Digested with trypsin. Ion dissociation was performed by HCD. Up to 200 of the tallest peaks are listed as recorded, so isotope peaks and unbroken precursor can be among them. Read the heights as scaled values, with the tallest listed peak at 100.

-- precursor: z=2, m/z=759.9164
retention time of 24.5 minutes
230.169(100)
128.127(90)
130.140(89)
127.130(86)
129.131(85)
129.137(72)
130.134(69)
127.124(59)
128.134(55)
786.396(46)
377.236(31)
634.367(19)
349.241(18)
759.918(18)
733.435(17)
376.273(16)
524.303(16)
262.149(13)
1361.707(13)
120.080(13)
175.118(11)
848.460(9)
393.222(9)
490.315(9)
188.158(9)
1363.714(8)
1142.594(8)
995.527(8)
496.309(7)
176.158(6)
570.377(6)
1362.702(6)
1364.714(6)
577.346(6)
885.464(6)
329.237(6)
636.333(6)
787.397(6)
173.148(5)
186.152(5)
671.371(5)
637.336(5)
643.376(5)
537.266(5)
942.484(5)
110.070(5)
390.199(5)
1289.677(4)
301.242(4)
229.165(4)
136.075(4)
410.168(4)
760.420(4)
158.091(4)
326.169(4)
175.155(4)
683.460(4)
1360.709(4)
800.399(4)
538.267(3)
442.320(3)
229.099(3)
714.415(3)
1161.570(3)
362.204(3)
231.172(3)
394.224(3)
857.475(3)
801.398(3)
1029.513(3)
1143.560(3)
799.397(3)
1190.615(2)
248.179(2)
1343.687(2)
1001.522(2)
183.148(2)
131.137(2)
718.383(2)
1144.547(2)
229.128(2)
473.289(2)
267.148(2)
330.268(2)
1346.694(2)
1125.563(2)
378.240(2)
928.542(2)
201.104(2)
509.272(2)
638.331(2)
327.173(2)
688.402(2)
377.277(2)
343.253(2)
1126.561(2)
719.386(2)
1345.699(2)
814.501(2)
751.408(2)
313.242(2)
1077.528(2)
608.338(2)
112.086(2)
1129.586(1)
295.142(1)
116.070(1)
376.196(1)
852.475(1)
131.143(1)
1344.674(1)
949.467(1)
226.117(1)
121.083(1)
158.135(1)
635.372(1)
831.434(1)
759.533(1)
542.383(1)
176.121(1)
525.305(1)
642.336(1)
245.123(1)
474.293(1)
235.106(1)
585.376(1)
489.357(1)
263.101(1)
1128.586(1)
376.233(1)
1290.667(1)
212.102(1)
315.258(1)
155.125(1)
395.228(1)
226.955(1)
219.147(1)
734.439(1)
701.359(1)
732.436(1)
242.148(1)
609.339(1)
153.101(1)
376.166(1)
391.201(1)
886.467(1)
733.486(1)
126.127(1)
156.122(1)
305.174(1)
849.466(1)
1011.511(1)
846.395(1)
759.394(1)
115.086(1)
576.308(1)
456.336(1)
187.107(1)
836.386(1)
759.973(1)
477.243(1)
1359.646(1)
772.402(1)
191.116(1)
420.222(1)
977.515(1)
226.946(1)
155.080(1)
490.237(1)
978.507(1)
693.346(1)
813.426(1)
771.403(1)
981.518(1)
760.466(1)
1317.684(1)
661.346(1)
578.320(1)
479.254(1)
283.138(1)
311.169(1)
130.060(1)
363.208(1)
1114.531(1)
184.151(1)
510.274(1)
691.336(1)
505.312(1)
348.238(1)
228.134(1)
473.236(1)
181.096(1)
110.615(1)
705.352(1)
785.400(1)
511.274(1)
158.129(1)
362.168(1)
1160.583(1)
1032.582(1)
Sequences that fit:
- [TMT6plex]-FFFDVGSNK[TMT6plex] | confident, 99%
PTMs: a TMT 6/10/11-plex tag on the N-terminus and a TMT 6/10/11-plex tag on K9; Chemical formula: C67[13C]8H109N13[15N]2O18; Mass error: -6.7 ppm; Intensity explained: 76%; Observed mass: 1517.818 Da; Order taken from the database: none
Peak identities:
120.080	immonium F
121.083	immonium F isotope
126.127	reporter
127.124	reporter
127.130	reporter
128.127	reporter
128.134	reporter
129.131	reporter
129.137	reporter
130.134	reporter
130.140	reporter
131.137	reporter
131.143	reporter
230.169	whole tag
231.172	whole tag isotope
235.106	int FD-CO
263.101	int FD
267.148	int FF-CO
295.142	int FF
349.241	a1
362.168	int FDV
376.273	y1
377.236	b1
377.277	y1 isotope
378.240	b1 isotope
410.168	int FFD
473.289	y2-NH3
474.293	y2-NH3 isotope
490.315	y2
496.309	a2
524.303	b2
525.305	b2 isotope
577.346	y3
634.367	y4
635.372	y4 isotope
643.376	a3
671.371	b3
733.435	y5
734.439	y5 isotope
751.408	precursor-NH3++
759.918	precursor++
760.420	precursor++ isotope
786.396	b4
787.397	b4 isotope
831.434	y6-NH3
848.460	y6
849.466	y6 isotope
857.475	a5
885.464	b5
886.467	b5 isotope
942.484	b6
977.515	y7-H2O
995.527	y7
1001.522	a7
1011.511	b7-H2O
1029.513	b7
1142.594	y8
1143.560	b8